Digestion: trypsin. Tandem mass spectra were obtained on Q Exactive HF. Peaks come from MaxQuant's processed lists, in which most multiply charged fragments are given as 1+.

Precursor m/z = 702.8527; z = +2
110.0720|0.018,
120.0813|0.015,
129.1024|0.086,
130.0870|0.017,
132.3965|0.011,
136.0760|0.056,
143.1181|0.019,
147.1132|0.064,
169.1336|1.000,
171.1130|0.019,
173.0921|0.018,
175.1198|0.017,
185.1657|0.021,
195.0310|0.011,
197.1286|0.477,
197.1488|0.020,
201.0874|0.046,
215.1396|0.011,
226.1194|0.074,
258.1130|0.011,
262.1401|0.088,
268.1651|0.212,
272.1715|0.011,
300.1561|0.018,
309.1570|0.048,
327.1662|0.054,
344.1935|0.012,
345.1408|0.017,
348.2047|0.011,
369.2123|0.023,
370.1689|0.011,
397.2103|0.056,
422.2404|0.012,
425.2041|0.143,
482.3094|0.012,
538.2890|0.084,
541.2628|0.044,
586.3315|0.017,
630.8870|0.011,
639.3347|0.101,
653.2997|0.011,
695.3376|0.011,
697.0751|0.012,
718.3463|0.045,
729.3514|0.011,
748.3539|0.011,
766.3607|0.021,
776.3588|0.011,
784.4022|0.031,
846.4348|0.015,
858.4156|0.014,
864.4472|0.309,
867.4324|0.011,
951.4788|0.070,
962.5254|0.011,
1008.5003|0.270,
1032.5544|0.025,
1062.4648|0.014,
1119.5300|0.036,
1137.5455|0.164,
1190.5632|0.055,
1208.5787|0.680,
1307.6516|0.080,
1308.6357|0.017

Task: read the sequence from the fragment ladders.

The uncharged mass of the precursor at m/z 702.8527 (2+) is 1403.691 Da.

y series, C-terminal residue first, counted from water plus a proton (19.018):
y1 147.1132: +128.0954 = K
y2 262.1401: +115.0269 = D
y3 425.2041: +163.0640 = Y
y4 538.2890: +113.0849 = L/I
y5 639.3347: +101.0457 = T
y7 864.4472: +225.1125 = a gap that may be P + Q (this step gives no order)
y8 951.4788: +87.0316 = S
y9 1008.5003: +57.0215 = G
y10 1137.5455: +129.0452 = E
y11 1208.5787: +71.0332 = A
y12 1307.6516: +99.0729 = V
MH+ minus the last y ion: 97.05 = P

b series, read from the N-terminus, beginning at a proton (1.007):
b2 197.1286: +196.1213 = a gap that may be P + V (this step gives no order)
b3 268.1651: +71.0365 = A
b4 397.2103: +129.0452 = E
b6 541.2628: +144.0525 = a gap that may be G + S (this step gives no order)

These singly charged ions give only part of the sequence: PVAEGS{225.1125}TLYDK. Each L may be isoleucine.

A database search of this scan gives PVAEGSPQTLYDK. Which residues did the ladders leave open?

225.1125: PQ, 225.111 by calculation
The peptide's calculated mass is 1403.693 Da.

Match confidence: secure
Explained peaks: a(2) = 169.1336, y(11) = 1208.5787, b(2) = 197.1286, y(7) = 864.4472, y(9) = 1008.5003, b(3) = 268.1651, y(10) = 1137.5455, y(3) = 425.2041, y(5) = 639.3347, y(2) = 262.1401, y(1)-18 = 129.1024, y(4) = 538.2890, y(12) = 1307.6516, internal PQ = 226.1194, y(8) = 951.4788, y(1) = 147.1132, Y immonium = 136.0760, b(4) = 397.2103, y(11)-18 = 1190.5632, internal PQT = 327.1662, internal PQT-18 = 309.1570, internal AE = 201.0874, internal PQTLYD = 718.3463, b(6) = 541.2628, y(10)-18 = 1119.5300, a(4) = 369.2123, internal VA-28 = 143.1181, internal VA = 171.1130, internal AE-28 = 173.0921, internal VAE = 300.1561, y(1)-17 = 130.0870, internal AEGS = 345.1408, y(7)-18 = 846.4348, internal TL = 215.1396